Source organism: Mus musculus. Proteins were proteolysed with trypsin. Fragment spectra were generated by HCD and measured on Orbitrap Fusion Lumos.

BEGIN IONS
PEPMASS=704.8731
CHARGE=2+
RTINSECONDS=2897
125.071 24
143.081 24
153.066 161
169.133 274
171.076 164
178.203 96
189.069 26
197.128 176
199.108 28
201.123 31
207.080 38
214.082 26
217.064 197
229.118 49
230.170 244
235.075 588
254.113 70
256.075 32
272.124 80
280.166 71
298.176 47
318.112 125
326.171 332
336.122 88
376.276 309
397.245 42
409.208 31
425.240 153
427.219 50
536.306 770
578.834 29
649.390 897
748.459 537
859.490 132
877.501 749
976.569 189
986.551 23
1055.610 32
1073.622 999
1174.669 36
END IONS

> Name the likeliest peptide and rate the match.
1. M(+15.99)STPVEVLC(+57.02)K(+229.16)	very high, 99%

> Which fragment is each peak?
| m/z | ion |
|---|---|
| 169.133 | internal PV-CO |
| 171.076 | b2-CH4SO |
| 197.128 | internal PV |
| 199.108 | internal TP |
| 201.123 | internal VE-CO |
| 207.080 | a2 |
| 217.064 | b2-H2O |
| 229.118 | internal VE |
| 230.170 | whole tag |
| 235.075 | b2 |
| 272.124 | b3-CH4SO |
| 280.166 | internal TPV-H2O |
| 298.176 | internal TPV |
| 318.112 | b3-H2O |
| 326.171 | internal PVE |
| 336.122 | b3 |
| 376.276 | y1 |
| 425.240 | internal PVEV |
| 427.219 | internal TPVE |
| 536.306 | y2 |
| 578.834 | y8-H2O++ |
| 649.390 | y3 |
| 748.459 | y4 |
| 859.490 | y5-H2O |
| 877.501 | y5 |
| 976.569 | y6 |
| 1055.610 | y7-H2O |
| 1073.622 | y7 |
| 1174.669 | y8 |

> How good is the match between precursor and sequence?
The error is +0.8 ppm relative to the theoretical m/z of 704.8725.